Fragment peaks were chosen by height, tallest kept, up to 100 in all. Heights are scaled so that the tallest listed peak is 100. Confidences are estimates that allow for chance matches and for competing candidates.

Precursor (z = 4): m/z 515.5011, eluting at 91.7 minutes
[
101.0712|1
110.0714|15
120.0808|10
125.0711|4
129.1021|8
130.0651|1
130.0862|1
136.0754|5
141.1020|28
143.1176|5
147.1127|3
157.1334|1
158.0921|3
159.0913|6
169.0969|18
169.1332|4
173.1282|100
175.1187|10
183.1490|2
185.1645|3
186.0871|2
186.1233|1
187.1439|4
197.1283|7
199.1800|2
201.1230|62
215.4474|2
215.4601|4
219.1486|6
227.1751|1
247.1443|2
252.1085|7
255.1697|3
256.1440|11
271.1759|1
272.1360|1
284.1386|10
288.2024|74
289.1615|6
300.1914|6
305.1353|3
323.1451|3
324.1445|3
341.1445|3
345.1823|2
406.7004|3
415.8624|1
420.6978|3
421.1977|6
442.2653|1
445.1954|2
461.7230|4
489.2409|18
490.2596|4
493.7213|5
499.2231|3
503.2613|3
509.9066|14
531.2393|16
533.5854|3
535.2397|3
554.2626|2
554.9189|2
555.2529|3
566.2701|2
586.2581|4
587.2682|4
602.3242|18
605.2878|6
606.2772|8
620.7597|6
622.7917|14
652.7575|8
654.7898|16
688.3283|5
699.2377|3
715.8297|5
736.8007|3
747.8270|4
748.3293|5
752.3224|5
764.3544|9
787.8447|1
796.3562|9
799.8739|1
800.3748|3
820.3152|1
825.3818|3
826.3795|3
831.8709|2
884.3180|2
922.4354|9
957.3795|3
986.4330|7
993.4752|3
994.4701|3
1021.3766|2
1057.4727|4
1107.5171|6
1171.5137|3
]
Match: SLVPAPWHNAPHM[Oxidation]DSDLR [confident]
PTMs: oxidation on M13
Monoisotopic mass: 2057.9741 Da
Intensity explained: 75%
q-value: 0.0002
Precursor neutral mass: 2057.975 Da
Annotated peaks:
y1: 175.1187
y2: 288.2024
y4: 490.2596
y5: 605.2878
y6: 752.3224
y7²⁺: 445.1954
y8: 986.4330
y8²⁺: 493.7213
y9: 1057.4727
y10: 1171.5137
y10²⁺: 586.2581
y11²⁺: 654.7898
y12²⁺: 747.8270
y13²⁺: 796.3562
y13³⁺: 531.2393
y14²⁺: 831.8709
y14³⁺: 554.9189
y15³⁺: 587.2682
b2: 201.1230
b3: 300.1914
y1-NH3: 158.0921
y2-NH3: 271.1759
y6-CH4SO: 688.3283
y7-CH4SO: 825.3818
y8-CH4SO: 922.4354
y8-CH4SO²⁺: 461.7230
y9-CH4SO: 993.4752
y10-CH4SO: 1107.5171
y10-CH4SO²⁺: 554.2626
y11-CH4SO²⁺: 622.7917
y12-CH4SO²⁺: 715.8297
y13-CH4SO²⁺: 764.3544
y13-NH3²⁺: 787.8447
y14-CH4SO²⁺: 799.8739
a2: 173.1282
PA-CO internal: 141.1020
PA internal: 169.0969
VP-CO internal: 169.1332
NA internal: 186.0871
VP internal: 197.1283
HN internal: 252.1085
PW-CO internal: 256.1440
PW internal: 284.1386
HNA internal: 323.1451
WH internal: 324.1445
PWH internal: 421.1977
PWHN internal: 535.2397
PWHNA internal: 606.2772
PHM[Oxidation]DSD internal: 699.2377
imm. H: 110.0714
imm. W: 159.0913
y14³⁺ iso1: 555.2529
y12²⁺ iso1: 748.3293
y7-CH4SO iso1: 826.3795
y9-CH4SO iso1: 994.4701

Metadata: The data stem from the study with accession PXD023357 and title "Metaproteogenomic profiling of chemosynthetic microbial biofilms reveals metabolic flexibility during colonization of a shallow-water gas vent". Experimental condition: organism: microbial mat metagenome (Epsilon- and Gammaproteobacteria); material: filamentous microbial biofilm; setting: shallow-water marine gas vent, about 3 m depth; extract: total protein, Laemmli buffer and urea, in-gel trypsin digest; method: label-free nanoLC-MS/MS, C18, Q Exactive HF, data-dependent acquisition. The peptides come from proteins digested with trypsin.